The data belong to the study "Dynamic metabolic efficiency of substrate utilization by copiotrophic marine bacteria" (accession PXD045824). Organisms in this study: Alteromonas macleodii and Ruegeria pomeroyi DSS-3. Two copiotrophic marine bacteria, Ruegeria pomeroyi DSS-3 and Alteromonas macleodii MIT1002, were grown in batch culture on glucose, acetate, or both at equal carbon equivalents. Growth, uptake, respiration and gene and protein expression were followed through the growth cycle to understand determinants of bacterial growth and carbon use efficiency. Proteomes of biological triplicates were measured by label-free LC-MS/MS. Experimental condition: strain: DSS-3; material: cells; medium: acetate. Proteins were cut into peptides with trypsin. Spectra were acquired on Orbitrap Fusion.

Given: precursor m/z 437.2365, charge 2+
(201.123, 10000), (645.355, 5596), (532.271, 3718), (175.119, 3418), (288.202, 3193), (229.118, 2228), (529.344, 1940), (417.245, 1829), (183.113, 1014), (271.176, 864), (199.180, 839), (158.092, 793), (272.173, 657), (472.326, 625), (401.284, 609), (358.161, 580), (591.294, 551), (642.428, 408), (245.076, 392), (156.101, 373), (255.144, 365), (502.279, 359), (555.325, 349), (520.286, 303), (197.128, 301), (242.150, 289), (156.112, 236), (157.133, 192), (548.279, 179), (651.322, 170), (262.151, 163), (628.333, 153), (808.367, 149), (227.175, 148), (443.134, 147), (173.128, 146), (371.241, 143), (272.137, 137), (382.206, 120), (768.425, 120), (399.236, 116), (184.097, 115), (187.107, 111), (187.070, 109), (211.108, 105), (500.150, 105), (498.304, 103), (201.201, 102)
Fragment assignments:
175.12	y1 +R
288.20	y2 +I
417.25	y3 +E
532.27	y4 +D
645.36	y5 +L
229.12	b2 +DL
158.09	y1-NH3
271.18	y2-NH3
399.24	y3-H2O
628.33	y5-NH3
211.11	b2-H2O
201.12	a2
199.18	internal LL-CO
227.18	internal LL
245.08	internal DE
358.16	internal LDE
Proposed sequence: DLLDEIR, probability 99%
Modifications: none
Formula: C37H64N10O14
Calculated mass: 872.4603 Da
Mass error: -2.2 ppm
Intensity explained: 76%
Cleavages seen: 5 of 6
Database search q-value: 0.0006
Protein match: TIGR02302 family protein (SPO0335, Q5LXB7)
Species: Ruegeria pomeroyi
Measured neutral mass: 872.458 Da
Residues the ladder does not order: D1-L2